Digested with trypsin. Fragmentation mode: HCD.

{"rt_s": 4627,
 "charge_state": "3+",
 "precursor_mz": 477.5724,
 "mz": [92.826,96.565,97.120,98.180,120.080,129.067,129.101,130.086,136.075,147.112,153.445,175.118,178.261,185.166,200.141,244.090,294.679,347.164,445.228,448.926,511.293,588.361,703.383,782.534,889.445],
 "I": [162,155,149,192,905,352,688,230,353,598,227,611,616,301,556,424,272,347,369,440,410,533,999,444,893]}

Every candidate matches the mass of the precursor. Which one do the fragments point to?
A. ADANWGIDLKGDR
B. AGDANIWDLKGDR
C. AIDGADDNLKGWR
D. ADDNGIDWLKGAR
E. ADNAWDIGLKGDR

B
Matched b and y ion counts: 4 for A, 8 for B, 1 for C, 1 for D and 3 for E.

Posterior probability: 0.99
Explained peaks:
ion	m/z
y1	175.118
y3	347.164
y5 2+	294.679
y6	703.383
y7	889.445
y7 2+	445.228
b2	129.067
b3	244.090